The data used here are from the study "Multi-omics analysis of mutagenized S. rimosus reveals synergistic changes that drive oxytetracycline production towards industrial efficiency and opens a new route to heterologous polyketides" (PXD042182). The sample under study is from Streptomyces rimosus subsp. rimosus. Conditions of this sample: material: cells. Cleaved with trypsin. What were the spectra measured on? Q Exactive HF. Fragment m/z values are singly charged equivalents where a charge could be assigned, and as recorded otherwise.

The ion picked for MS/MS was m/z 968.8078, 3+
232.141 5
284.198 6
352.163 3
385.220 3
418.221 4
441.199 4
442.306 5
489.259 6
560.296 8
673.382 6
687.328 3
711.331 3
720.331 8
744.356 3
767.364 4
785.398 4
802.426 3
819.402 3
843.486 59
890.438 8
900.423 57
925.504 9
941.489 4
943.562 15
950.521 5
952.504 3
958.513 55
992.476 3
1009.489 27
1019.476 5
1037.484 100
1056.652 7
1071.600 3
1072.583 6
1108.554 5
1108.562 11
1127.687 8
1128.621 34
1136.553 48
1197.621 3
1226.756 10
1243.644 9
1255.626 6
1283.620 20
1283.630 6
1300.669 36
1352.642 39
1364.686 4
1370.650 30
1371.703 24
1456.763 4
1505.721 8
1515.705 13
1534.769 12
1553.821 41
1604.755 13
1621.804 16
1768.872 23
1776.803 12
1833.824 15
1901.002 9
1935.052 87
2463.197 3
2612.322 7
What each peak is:
232.141 y2 +GR
418.221 y3 +W
489.259 y4 +A
560.296 y5 +A
673.382 y6 +L
843.486 y8 +GL
958.513 y9 +N(deam)
1071.600 y10 +I
1128.621 y11 +G
1243.644 y12 +D
1300.669 y13 +G
1371.703 y14 +A
1534.769 y15 +Y
1621.804 y16 +S
1768.872 y17 +F
385.220 b3 +LRD
785.398 b6 +WDV
900.423 b7 +D
1037.484 b8 +H
1136.553 b9 +V
1283.620 b10 +F
1370.650 b11 +S
767.364 b12²⁺ +Y
1604.755 b13 +A
1776.803 b15 +GD
1833.824 b16 +G
941.489 y9-NH3
1019.476 b8-H2O
1352.642 b11-H2O
1515.705 b12-H2O
1009.489 a8
1108.554 a9
1255.626 a10
284.198 GLL internal
352.163 VDH internal
ID: LRDWDVDHVFSYAGDGIN(deam)GLLAAWGR - secure
Elemental formula: C132H190N36O39
Monoisotopic mass: 2903.3991 Da
Species: Streptomyces rimosus
Observed mass: 2903.402 Da
Order not fixed by the main ion series: L1-D3, W4-V6, G19-L20, G25-R26